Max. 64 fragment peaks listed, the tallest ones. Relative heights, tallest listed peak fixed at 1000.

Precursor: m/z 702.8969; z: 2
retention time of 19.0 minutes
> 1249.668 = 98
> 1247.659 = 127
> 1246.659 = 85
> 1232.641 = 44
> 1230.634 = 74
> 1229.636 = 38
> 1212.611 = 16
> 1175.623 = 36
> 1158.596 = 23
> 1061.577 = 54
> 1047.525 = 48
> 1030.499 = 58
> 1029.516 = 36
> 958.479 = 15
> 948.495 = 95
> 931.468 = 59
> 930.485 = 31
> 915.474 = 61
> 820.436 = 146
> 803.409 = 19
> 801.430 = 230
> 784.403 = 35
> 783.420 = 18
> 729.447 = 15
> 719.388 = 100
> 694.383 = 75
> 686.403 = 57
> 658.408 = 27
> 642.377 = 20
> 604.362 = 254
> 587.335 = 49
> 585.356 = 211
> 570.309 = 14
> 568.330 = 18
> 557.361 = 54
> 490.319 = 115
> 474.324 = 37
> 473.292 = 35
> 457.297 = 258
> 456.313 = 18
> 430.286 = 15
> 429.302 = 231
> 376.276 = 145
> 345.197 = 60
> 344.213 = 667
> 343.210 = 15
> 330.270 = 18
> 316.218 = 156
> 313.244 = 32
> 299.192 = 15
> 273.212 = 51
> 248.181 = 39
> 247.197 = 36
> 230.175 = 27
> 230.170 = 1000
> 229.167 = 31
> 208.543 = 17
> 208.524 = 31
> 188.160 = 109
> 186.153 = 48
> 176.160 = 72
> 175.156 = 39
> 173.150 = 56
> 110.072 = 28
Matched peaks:
y1	376.276
y2	490.319
y3	604.362
y4	719.388
y5	820.436
y6	948.495
y7	1061.577
b1	344.213
b2	457.297
b3	585.356
b4	686.403
b5	801.430
b6	915.474
b7	1029.516
y2-NH3	473.292
y3-NH3	587.335
y5-NH3	803.409
y6-H2O	930.485
y6-NH3	931.468
b3-NH3	568.330
b5-H2O	783.420
b5-NH3	784.403
a1	316.218
a2	429.302
a3	557.361
a4	658.408
p-NH3(2+)	694.383
cleaved tag	230.170
Call: [+229.1629]-NIQTDNNK[+229.1629]
Confidence: 0.99
Modifications: a TMT 6/10/11-plex tag on the N-terminus and a TMT 6/10/11-plex tag on K8 | Formula: C53[13C]8H103N15[15N]2O20 | Cleavages seen: 7 of 7 | Source protein: Plakophilin-2 (PKP2, Q99959) | Position in protein: 636-643 | Organism: Homo sapiens

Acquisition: Sample species: Homo sapiens. Protease for the digest: trypsin. Mass spectrometer Q Exactive HF, fragmentation HCD.